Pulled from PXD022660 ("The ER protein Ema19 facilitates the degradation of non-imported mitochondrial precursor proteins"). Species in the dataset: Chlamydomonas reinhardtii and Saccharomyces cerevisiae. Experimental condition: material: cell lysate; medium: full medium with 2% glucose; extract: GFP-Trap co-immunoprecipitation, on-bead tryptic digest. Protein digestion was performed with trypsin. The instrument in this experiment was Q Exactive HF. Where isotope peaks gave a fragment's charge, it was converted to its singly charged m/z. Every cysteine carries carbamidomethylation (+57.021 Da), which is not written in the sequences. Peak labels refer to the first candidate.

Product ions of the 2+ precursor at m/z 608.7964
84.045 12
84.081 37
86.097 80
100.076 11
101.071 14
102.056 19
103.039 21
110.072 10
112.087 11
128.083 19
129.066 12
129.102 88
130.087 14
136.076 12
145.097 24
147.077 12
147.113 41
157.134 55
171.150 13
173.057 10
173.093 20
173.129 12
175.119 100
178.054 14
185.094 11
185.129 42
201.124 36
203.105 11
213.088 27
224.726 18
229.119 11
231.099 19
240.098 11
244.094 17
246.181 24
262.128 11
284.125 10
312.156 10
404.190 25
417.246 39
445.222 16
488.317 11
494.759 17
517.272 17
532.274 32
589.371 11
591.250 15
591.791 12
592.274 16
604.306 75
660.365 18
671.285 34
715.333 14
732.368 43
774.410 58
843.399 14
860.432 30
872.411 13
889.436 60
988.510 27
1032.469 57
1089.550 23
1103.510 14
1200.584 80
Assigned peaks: {"175.119": "y1", "404.190": "y3", "517.272": "y4", "604.306": "y5", "732.368": "y6", "860.432": "y7", "1032.469": "y9", "1103.510": "y10", "185.129": "b2", "715.333": "y6-NH3", "843.399": "y7-NH3", "157.134": "a2", "244.094": "int AGD", "84.045": "imm Q-NH3", "86.097": "imm L/I", "101.071": "imm Q", "112.087": "imm R-NH3"}
Match: LAGDQQSINDR
Match confidence: 0.99
Molecular formula: C48H81N17O20
Calculated monoisotopic mass: 1215.5844 Da
Mass error: -5.0 ppm
Cleavages seen: 8 of 10
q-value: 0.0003
Neutral mass: 1215.578 Da